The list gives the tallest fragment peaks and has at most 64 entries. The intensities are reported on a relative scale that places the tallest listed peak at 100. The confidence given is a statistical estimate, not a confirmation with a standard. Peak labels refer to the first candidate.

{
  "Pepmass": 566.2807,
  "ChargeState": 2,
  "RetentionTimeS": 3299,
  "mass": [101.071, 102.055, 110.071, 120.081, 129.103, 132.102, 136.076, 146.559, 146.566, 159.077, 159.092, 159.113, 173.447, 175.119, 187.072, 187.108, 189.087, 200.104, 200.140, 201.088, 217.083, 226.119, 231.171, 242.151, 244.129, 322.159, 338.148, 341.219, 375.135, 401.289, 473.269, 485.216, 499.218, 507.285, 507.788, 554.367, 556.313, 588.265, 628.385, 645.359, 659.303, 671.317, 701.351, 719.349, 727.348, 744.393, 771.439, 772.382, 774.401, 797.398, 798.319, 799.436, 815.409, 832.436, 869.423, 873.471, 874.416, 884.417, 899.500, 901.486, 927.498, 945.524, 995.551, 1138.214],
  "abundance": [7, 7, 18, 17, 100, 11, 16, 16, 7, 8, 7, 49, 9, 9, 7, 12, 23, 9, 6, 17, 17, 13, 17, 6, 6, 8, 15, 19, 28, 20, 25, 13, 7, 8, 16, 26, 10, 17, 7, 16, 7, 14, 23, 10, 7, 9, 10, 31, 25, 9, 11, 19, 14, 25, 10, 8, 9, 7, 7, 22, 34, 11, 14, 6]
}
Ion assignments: [(132.102, "y(1)"), (401.289, "y(3)"), (645.359, "y(5)"), (774.401, "y(6)"), (873.471, "y(7)"), (102.055, "a(1)")]
Sequences that fit:
1. EEVEEDLRL - probable, 90%
Elemental formula: C47H78N12O20
Error: +1.2 ppm
Bond coverage: 5 of 8
Source protein: Putative ATP-dependent RNA helicase DHX57 (DHX57, Q6P158)
Location: 771-779
Protein's organism: Homo sapiens

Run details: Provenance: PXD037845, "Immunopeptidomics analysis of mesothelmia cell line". This one is from Homo sapiens. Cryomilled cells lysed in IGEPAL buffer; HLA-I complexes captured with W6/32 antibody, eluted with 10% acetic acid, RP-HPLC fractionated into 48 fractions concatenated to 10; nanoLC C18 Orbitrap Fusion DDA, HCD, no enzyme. The peptides were analyzed without enzymatic digestion. Acquired on Orbitrap Fusion.